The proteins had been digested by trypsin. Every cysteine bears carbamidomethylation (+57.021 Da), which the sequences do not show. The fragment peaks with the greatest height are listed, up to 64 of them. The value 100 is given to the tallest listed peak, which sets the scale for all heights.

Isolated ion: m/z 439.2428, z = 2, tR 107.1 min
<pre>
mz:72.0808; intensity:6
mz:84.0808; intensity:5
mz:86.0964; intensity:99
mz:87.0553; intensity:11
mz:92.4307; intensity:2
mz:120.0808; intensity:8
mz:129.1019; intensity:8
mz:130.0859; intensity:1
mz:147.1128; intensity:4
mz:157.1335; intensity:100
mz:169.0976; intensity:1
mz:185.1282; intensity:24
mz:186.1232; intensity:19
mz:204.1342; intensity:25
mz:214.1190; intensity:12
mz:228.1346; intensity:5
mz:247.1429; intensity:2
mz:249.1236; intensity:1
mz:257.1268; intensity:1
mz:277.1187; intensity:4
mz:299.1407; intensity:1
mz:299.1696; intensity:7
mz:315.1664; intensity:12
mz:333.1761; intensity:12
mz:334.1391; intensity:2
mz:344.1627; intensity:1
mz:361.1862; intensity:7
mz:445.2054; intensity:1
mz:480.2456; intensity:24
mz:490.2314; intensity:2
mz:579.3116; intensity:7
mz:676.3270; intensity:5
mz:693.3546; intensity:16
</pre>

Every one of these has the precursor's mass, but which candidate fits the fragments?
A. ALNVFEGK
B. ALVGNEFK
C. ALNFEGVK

Which one? A, ALNVFEGK. Ion matches (b and y): 8 for A, 3 for B and 5 for C.

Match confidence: 99%
Fragment ions: 147.11 y1; 204.13 y2; 333.18 y3; 480.25 y4; 579.31 y5; 693.35 y6; 185.13 b2; 299.17 b3; 129.10 y1-H2O; 130.09 y1-NH3; 186.12 y2-H2O; 315.17 y3-H2O; 676.33 y6-NH3; 157.13 a2; 214.12 internal-NV; 228.13 internal-LN; 247.14 internal-VF; 249.12 internal-FE-CO; 277.12 internal-FE; 334.14 internal-FEG; 361.19 internal-NVF; 490.23 internal-NVFE; 72.08 Imm-V; 84.08 Imm-K-NH3; 86.10 Imm-L/I; 87.06 Imm-N; 120.08 Imm-F